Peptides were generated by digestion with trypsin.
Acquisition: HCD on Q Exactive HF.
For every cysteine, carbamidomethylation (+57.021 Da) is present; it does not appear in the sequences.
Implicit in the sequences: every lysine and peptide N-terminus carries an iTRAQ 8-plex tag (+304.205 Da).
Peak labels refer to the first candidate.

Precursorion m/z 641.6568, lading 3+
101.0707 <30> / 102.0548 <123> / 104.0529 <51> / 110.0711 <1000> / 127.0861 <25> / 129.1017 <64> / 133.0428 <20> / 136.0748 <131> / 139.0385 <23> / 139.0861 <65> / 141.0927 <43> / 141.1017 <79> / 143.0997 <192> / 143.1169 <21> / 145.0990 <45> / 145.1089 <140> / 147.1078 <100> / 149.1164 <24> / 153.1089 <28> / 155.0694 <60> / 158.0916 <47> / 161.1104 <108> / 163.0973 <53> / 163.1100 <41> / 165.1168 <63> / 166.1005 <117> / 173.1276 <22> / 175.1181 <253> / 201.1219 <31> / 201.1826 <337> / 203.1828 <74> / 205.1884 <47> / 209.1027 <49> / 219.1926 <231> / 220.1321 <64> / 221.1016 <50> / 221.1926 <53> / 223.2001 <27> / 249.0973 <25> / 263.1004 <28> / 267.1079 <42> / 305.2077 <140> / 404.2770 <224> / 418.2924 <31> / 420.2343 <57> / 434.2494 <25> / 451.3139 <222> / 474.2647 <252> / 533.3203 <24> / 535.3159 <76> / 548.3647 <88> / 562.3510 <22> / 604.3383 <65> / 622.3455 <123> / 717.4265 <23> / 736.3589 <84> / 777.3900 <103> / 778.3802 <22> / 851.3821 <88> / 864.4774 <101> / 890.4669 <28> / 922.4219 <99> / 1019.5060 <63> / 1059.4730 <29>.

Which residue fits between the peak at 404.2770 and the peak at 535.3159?
A residue mass of 131.0405, that of methionine (M), matches the observed gap of 131.0389.

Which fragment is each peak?
175.1181 y1, 474.2647 y4, 736.3589 y6, 851.3821 y7, 922.4219 y8, 1059.4730 y9, 404.2770 b1, 535.3159 b2, 622.3455 b3, 864.4774 b5, 158.0916 y1-NH3, 604.3383 b3-H2O, 717.4265 b4-H2O, 173.1276 int. SI-CO, 201.1219 int. SI, 209.1027 int. HA, 249.0973 int. EH-H2O, 263.1004 int. DF, 267.1079 int. EH, 102.0548 E immonium, 104.0529 M immonium, 110.0711 H immonium

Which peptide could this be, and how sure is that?
VMSIEHADFDGIER, 99%

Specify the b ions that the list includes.
b1, b2, b3 and b5.

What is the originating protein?
T-complex protein 1 subunit beta (CCT2, Q9W392), residues 309 to 322.

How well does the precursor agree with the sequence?
Referenced to the computed m/z of 641.6576, the error is -1.3 ppm.

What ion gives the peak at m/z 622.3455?
At m/z 622.3455: b3, corresponding to the first 3 residues (VMS), charge 1+.